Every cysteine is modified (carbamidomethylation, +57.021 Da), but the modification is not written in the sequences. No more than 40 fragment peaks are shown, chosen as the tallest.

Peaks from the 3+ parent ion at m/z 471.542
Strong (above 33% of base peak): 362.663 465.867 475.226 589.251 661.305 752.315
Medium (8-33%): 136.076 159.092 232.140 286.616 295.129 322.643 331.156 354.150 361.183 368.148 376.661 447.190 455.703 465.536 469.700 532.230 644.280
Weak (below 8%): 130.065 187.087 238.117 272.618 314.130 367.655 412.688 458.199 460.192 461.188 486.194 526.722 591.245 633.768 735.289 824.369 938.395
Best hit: SRCQGYWNEGR (firm)
Elemental formula: C58H85N21O19S
Intensity explained: 78%
Cleavages seen: 6 of 10
Measured neutral mass: 1411.604 Da
Order taken from the database: S1-Q4, G10-R11
Ion assignments: 136.08: imm. Y, 159.09: imm. W, 232.14: y2, 238.12: y4(2+), 286.62: b5-17(2+), 295.13: b5(2+), 322.64: y5-17(2+), 331.16: y5(2+), 361.18: y3, 367.66: b6-18(2+), 368.15: b6-17(2+), 376.66: b6(2+), 412.69: y6(2+), 458.20: y4-17, 461.19: b7-17(2+), 465.54: parent-18(3+), 465.87: parent-17(3+), 469.70: b7(2+), 475.23: y4, 526.72: b8(2+), 532.23: b4, 589.25: b5, 591.25: b9(2+), 644.28: y5-17, 661.31: y5, 735.29: b6-17, 752.32: b6, 824.37: y6, 938.40: b7

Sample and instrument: Recorded for this sample: run type: standard. The method of fragmentation was HCD. The peptides are synthetic standards.